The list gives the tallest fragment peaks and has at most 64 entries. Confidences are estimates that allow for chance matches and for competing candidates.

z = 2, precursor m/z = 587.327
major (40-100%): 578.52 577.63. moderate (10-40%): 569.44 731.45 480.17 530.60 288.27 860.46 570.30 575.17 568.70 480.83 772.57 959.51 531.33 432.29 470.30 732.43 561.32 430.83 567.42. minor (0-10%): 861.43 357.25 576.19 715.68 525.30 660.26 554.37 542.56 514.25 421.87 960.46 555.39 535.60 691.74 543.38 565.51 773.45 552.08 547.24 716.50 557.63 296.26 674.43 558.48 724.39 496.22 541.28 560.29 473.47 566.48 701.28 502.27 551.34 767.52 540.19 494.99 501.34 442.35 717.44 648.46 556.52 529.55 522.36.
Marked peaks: 432.29: y3 +KER, 561.32: y4 +E, 674.43: y5 +L, 731.45: y6 +G, 860.46: y7 +E, 430.83: y7++, 959.51: y8 +V, 480.17: y8++, 357.25: y6-H2O++, 296.26: b3-H2O, 724.39: b7-H2O, 578.52: precursor-H2O++, 732.43: y6 isotope, 861.43: y7 isotope, 960.46: y8 isotope
Matches:
1) LTVEGLEKER (near certain, 99%)
Calculated monoisotopic mass: 1172.6401 Da
Matched intensity: 38%
Backbone bonds with an ion: 6 of 9
Observed mass: 1172.639 Da
Order not fixed by the main ion series: L1-T2, K8-R10

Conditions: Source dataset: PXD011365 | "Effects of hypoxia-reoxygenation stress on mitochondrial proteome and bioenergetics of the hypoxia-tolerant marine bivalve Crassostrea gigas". Organism of origin: Magallana gigas. Proteins were subjected to digestion with trypsin. Ion dissociation was performed by CID. MS2 resolution: low (0.5 m/z tolerance).